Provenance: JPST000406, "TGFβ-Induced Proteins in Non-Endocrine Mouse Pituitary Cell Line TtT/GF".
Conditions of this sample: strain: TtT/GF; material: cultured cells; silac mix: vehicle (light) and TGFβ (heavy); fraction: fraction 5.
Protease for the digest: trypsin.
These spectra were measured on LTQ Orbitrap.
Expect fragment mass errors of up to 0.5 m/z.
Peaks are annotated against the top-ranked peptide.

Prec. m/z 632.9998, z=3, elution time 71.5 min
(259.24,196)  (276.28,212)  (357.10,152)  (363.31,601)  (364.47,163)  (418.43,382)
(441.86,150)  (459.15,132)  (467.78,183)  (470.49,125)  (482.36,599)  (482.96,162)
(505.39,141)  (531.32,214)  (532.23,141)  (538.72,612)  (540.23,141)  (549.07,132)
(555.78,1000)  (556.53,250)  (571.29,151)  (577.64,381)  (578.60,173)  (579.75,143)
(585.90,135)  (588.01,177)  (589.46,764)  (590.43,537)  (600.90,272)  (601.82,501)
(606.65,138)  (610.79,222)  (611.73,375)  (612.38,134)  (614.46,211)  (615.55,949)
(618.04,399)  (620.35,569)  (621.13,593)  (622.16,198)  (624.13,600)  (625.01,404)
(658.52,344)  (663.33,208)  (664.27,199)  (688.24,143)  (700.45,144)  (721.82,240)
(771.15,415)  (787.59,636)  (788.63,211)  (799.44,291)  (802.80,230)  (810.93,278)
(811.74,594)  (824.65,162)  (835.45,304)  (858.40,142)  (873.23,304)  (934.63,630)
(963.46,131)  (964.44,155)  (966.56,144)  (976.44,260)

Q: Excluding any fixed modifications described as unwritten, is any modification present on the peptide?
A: Yes, the following: a heavy SILAC label on R2 and a heavy SILAC label on K16.

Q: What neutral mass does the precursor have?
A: Computed: 1895.978 Da. Method: (m/z − 1.00728) × 3.

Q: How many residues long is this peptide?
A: Peptide length = 16 residues.

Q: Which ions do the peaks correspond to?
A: 470.49: y4 | 571.29: y5 | 658.52: y6 | 787.59: y7 | 934.63: y8 | 467.78: y8(2+) | 811.74: y14(2+) | 276.28: b2 | 835.45: b7 | 418.43: b7(2+) | 963.46: b8 | 482.36: b8(2+) | 555.78: b9(2+) | 620.35: b10(2+) | 771.15: b13(2+) | 799.44: b14(2+) | 873.23: b15(2+) | 259.24: b2-NH3 | 788.63: y7 13C

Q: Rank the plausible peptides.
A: IR[Label:13C(6)]PGEFEQFESTIGFK[Label:13C(6)] (0.99)

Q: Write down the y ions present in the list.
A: y4, y5, y6, y7, y8 and y14.

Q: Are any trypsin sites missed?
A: There are none.